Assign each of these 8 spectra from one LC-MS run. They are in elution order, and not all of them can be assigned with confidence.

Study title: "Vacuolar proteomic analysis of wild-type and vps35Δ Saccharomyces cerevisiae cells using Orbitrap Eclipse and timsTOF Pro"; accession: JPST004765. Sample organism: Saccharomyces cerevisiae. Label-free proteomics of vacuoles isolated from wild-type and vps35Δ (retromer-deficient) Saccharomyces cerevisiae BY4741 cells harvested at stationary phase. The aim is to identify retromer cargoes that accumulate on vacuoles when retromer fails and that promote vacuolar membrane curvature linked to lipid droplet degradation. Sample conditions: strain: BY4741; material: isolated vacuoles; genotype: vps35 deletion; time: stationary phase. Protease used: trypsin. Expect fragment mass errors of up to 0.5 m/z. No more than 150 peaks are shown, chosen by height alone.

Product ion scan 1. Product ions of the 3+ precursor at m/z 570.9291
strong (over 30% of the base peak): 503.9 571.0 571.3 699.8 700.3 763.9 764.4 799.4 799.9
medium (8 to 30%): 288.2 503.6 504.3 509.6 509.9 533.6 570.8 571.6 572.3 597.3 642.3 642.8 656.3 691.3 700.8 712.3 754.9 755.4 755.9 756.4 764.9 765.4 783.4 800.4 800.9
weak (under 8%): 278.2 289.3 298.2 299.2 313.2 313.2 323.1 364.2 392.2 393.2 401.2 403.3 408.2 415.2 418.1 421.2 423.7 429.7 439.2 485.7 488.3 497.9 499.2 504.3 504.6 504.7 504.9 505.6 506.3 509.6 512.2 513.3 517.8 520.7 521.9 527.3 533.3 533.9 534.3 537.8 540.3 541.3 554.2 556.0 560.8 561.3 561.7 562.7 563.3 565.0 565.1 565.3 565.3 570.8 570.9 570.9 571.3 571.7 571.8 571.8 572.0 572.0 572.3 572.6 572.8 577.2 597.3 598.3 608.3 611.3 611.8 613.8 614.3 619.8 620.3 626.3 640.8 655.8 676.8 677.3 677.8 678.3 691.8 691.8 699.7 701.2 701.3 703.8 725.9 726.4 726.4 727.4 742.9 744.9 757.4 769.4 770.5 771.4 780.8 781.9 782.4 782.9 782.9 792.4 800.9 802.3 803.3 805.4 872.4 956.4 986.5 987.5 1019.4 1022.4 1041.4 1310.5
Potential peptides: {"LAQN(deam)GNRDDEGHDIR": "high", "LAQNGN(deam)RDDEGHDIR": "very low"}
The doubt is over which residue is modified.
Intensity explained: 28%
Residues whose order the peaks leave open: G5-R7, I14-R15
Ions assigned (best match): 288.2 (y2); 313.2 (b3); 403.3 (y3); 509.6 (y13+++); 533.6 (y14+++); 540.3 (y4); 597.3 (y5); 598.3 (y5 13C); 642.3 (y11++); 699.8 (y12++); 712.3 (b13++); 726.4 (y6); 727.4 (y6 13C); 754.9 (y13-H2O++); 755.4 (b7); 763.9 (y13++); 799.4 (y14++); 956.4 (y8)

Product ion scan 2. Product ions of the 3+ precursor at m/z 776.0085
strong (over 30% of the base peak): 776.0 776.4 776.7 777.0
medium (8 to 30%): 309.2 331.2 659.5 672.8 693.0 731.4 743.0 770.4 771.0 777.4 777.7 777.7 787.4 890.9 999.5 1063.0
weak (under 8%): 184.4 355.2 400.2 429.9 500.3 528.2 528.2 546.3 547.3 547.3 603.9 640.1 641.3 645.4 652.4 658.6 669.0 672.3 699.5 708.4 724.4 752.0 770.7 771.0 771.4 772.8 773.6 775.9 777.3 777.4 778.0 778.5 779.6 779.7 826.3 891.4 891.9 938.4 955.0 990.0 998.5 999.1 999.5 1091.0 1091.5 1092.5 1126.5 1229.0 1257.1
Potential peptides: {"SNESQPLLNHDDHDHSHESK": "high"}
Intensity explained: 14%
Residues whose order the peaks leave open: S1-N2, P6-N9, D12-D14, H15-S16, H17-K20
Ions assigned: 331.2 (b3); 400.2 (b4-H2O); 500.3 (y4); 528.2 (b5-H2O); 546.3 (b5); 603.9 (y10++); 672.3 (y11++); 724.4 (y6); 770.4 (parent-H2O+++); 890.9 (y15++); 955.0 (y16++); 998.5 (y17++); 1063.0 (y18++); 1091.5 (y9)

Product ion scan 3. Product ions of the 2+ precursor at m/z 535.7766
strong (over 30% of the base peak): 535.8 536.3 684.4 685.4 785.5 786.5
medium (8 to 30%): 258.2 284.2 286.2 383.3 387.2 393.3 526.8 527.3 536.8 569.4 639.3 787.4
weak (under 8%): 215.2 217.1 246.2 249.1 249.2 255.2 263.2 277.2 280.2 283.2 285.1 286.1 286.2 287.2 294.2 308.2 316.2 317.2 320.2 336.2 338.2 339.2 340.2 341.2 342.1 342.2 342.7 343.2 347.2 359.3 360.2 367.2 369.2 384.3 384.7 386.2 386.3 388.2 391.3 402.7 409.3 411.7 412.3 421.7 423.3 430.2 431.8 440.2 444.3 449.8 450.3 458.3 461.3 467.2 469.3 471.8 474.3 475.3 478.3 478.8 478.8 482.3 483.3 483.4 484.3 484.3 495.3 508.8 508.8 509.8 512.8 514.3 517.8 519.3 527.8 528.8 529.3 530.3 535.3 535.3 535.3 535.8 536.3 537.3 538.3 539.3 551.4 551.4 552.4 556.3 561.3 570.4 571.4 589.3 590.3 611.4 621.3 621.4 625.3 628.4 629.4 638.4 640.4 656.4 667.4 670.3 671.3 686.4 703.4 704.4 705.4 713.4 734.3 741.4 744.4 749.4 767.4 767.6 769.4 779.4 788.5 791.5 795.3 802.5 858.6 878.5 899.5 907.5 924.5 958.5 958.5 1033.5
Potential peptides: {"DGLTN(deam)SVVHK": "very high"}
Intensity explained: 56%
Residues whose order the peaks leave open: none
Ions assigned: 258.2 (a3); 284.2 (y2); 286.2 (b3); 369.2 (b4-H2O); 383.3 (y3); 384.3 (y3 13C); 387.2 (b4); 388.2 (b4 13C); 393.3 (y7++); 449.8 (y8++); 478.3 (y9++); 482.3 (y4); 483.3 (y4 13C); 484.3 (b5-H2O); 526.8 (parent-H2O++); 561.3 (a6); 569.4 (y5); 570.4 (y5 13C); 667.4 (y6-NH3); 671.3 (b7-NH3); 684.4 (y6); 685.4 (y6 13C); 767.4 (y7-H2O); 785.5 (y7); 786.5 (y7 13C); 787.4 (b8); 788.5 (b8 13C); 924.5 (b9)

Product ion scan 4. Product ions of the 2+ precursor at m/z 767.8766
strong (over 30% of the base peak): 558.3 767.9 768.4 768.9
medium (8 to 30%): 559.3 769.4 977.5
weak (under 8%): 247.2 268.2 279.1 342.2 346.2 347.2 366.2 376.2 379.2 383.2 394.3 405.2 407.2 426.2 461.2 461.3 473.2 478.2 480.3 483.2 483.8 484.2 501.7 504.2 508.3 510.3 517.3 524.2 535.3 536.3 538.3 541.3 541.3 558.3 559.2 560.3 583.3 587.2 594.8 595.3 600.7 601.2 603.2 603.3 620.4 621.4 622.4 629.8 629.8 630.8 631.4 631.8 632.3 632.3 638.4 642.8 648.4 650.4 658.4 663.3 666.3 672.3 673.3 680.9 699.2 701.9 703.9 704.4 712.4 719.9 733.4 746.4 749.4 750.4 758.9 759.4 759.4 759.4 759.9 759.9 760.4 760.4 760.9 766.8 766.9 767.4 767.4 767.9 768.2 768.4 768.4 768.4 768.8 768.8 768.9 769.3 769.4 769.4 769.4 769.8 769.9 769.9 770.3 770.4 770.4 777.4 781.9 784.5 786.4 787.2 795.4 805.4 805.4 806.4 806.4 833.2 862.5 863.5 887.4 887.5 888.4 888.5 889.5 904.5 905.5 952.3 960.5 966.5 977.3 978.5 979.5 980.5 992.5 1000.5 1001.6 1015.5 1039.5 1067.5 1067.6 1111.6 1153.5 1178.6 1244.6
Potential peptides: {"KYDQLTIDPN(deam)GNR": "very high"}
Intensity explained: 20%
Residues whose order the peaks leave open: K1-D3, G11-R13
Ions assigned: 346.2 (y3); 407.2 (b3); 461.3 (y4); 535.3 (b4); 558.3 (y5); 559.2 (y5 13C); 620.4 (a5); 631.4 (b5-NH3); 648.4 (b5); 673.3 (y6); 749.4 (b6); 758.9 (parent-H2O++); 786.4 (y7); 787.2 (y7 13C); 862.5 (b7); 863.5 (b7 13C); 887.5 (y8); 888.4 (y8 13C); 960.5 (b8-NH3); 977.5 (b8); 978.5 (b8 13C)

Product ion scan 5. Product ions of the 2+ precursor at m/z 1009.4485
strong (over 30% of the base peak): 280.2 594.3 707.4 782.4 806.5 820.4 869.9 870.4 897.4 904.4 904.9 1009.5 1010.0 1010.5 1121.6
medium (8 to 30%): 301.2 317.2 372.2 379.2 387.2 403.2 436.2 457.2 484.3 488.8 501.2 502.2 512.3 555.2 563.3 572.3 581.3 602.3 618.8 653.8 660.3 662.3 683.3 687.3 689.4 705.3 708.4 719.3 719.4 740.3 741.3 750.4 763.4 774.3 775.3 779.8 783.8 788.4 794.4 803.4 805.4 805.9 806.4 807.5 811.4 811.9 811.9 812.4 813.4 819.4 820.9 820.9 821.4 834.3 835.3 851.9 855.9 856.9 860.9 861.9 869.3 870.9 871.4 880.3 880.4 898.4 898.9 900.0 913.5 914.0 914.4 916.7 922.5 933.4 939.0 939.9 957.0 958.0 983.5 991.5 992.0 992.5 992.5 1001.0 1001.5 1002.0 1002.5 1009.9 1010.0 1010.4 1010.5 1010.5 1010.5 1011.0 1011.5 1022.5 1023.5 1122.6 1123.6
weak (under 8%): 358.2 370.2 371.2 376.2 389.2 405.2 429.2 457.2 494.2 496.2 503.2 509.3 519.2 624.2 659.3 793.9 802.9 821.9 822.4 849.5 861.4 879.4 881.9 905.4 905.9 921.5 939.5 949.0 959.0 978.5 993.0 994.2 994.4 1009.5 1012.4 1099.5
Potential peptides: {"HPSNASIVDTVDSNSDVSSS": "very high"}
Intensity explained: 29%
Residues whose order the peaks leave open: H1-N4, A5-S6, S13-N14
Ions assigned: 280.2 (y3); 379.2 (y4); 436.2 (b4); 494.2 (y5); 563.3 (y6-H2O); 581.3 (y6); 594.3 (b6); 689.4 (b7-H2O); 707.4 (b7); 708.4 (b7 13C); 782.4 (y8); 788.4 (b8-H2O); 806.5 (b8); 807.5 (b8 13C); 820.4 (b16++); 869.9 (b17++); 879.4 (y9-H2O); 880.4 (y9-NH3); 897.4 (y9); 898.4 (y9 13C); 904.4 (b9-NH3); 921.5 (b9); 978.5 (y10-H2O); 1022.5 (b10); 1121.6 (b11); 1122.6 (b11 13C)

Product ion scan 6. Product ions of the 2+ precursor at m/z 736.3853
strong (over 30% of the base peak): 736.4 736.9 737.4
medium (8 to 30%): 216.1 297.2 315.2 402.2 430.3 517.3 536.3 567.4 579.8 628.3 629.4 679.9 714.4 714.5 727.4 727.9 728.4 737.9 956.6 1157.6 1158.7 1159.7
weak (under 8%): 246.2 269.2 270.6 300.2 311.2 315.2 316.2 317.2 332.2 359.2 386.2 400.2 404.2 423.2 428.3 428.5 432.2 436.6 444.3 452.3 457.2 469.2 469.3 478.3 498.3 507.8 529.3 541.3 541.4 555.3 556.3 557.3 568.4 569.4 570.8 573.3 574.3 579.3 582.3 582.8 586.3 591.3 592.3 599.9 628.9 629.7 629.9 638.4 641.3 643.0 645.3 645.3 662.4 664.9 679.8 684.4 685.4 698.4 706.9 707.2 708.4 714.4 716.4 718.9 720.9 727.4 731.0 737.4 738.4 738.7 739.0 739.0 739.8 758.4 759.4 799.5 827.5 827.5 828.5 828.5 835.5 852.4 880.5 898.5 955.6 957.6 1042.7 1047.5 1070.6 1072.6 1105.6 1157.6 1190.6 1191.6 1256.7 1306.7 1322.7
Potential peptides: {"NTVSN(deam)GALFHIAAR": "very high"}
Intensity explained: 25%
Residues whose order the peaks leave open: N1-T2, A13-R14
Ions assigned: 216.1 (b2); 246.2 (y2); 297.2 (b3-H2O); 300.2 (y3-NH3); 315.2 (b3); 317.2 (y3); 402.2 (b4); 430.3 (y4); 478.3 (y9++); 517.3 (b5); 557.3 (b6-NH3); 567.4 (y5); 568.4 (y5 13C); 574.3 (b6); 579.3 (y11++); 628.9 (y12++); 645.3 (b7); 714.4 (y6); 727.4 (parent-H2O++); 758.4 (b8); 827.5 (y7); 898.5 (y8); 955.6 (y9); 1042.7 (b10); 1070.6 (y10); 1157.6 (y11); 1158.7 (y11 13C); 1256.7 (y12)

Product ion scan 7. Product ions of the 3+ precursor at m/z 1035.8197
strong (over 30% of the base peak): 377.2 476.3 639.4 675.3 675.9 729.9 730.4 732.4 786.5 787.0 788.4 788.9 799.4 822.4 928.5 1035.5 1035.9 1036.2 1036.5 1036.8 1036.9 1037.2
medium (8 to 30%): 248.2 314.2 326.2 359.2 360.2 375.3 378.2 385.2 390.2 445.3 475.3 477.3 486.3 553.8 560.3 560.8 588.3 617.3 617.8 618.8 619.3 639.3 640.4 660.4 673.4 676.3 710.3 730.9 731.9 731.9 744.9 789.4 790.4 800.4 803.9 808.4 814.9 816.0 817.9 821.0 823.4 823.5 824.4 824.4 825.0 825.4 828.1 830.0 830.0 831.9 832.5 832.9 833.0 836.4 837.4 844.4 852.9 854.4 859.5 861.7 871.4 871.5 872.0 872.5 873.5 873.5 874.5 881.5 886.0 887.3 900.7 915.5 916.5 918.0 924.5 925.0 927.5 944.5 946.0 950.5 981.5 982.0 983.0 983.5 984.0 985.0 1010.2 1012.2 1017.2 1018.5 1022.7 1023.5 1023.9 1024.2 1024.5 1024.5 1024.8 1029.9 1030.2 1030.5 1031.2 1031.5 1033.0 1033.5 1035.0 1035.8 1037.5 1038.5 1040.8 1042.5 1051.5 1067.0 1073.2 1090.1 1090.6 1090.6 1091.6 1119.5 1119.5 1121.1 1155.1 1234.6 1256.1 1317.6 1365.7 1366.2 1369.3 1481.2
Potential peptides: unknown

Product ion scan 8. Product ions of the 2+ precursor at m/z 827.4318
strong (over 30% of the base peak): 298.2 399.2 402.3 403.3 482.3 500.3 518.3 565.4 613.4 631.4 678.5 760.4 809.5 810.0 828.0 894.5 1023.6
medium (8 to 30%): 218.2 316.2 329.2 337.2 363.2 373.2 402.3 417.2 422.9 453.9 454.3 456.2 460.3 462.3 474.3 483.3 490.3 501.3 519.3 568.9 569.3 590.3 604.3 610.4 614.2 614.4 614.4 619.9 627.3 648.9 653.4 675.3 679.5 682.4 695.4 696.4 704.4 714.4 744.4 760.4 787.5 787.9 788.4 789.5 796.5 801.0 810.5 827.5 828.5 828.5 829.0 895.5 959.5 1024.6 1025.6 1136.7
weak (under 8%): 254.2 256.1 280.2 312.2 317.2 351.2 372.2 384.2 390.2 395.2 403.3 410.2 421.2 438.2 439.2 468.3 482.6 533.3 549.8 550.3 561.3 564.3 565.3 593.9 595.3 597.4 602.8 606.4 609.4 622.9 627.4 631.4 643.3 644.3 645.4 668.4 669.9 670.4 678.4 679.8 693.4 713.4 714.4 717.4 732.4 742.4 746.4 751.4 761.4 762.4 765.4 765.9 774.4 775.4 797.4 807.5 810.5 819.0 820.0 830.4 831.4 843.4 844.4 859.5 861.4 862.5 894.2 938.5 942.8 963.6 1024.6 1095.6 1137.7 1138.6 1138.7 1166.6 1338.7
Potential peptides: {"(+26)-TTSTTLESELYAIAK": "high"}
Intensity explained: 41%
Residues whose order the peaks leave open: T1-S3, A12-I13, A14-K15
Ions assigned: 218.2 (y2); 298.2 (b3-H2O); 316.2 (b3); 399.2 (b4-H2O); 402.3 (y4); 417.2 (b4); 490.3 (a5); 500.3 (b5-H2O); 501.3 (b5-H2O 13C); 518.3 (b5); 519.3 (b5 13C); 565.4 (y5); 568.9 (y10++); 613.4 (b6-H2O); 614.2 (b6-H2O 13C); 631.4 (b6); 678.5 (y6); 679.5 (y6 13C); 732.4 (a7); 742.4 (b7-H2O); 760.4 (b7); 761.4 (b7 13C); 807.5 (y7); 894.5 (y8); 895.5 (y8 13C); 1023.6 (y9); 1024.6 (y9 13C); 1136.7 (y10); 1137.7 (y10 13C); 1338.7 (y12)